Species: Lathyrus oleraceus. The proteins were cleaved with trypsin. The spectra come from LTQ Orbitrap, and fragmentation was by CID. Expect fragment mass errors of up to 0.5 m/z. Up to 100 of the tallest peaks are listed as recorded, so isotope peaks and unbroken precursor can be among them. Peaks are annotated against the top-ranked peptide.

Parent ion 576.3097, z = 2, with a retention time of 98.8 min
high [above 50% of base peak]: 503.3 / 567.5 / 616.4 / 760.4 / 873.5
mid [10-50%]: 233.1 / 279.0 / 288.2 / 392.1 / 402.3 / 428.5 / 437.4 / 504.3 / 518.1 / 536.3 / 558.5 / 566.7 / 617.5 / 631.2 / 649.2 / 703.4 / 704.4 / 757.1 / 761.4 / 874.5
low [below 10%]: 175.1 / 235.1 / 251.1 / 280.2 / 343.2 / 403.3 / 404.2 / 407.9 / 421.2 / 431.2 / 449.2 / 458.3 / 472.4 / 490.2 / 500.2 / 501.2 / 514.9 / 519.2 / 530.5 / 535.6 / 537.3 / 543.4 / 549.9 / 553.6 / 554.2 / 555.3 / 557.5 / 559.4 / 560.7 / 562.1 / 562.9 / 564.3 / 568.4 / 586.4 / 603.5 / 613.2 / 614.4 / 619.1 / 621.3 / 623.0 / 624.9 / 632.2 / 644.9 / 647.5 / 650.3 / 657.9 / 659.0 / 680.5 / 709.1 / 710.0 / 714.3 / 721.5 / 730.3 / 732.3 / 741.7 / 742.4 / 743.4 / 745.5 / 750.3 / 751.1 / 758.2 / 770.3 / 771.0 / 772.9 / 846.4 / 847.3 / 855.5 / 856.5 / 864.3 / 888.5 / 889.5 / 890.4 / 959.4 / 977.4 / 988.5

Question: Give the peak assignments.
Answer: 175.1 (y1), 288.2 (y2), 402.3 (y3), 503.3 (y4), 616.4 (y5), 703.4 (y6), 760.4 (y7), 873.5 (y8), 437.4 (y8^2+), 988.5 (y9), 279.0 (b2), 392.1 (b3), 449.2 (b4), 536.3 (b5), 649.2 (b6), 750.3 (b7), 977.4 (b9), 343.2 (y6-H2O^2+), 742.4 (y7-H2O), 855.5 (y8-H2O), 428.5 (y8-H2O^2+), 431.2 (b4-H2O), 518.1 (b5-H2O), 631.2 (b6-H2O), 846.4 (b8-H2O), 847.3 (b8-NH3), 251.1 (a2), 421.2 (a4), 567.5 (precursor-H2O^2+), 403.3 (y3 M+1), 504.3 (y4 M+1), 519.2 (b5-H2O M+1), 537.3 (b5 M+1), 617.5 (y5 M+1), 632.2 (b6-H2O M+1), 650.3 (b6 M+1), 704.4 (y6 M+1), 751.1 (b7 M+1), 761.4 (y7 M+1), 874.5 (y8 M+1)

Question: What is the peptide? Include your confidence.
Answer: YDLGSITNLR (prob. 0.90)

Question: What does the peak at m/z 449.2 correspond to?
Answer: m/z 449.2: b4, the first 4 residues (YDLG), charge 1+.

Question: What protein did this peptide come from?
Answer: Malectin-like domain-containing protein (KIW84_045978, A0A9D5AUW1, Pisum sativum), residues 196 to 205.

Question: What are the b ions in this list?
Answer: b2, b3, b4, b5, b6, b7 and b9.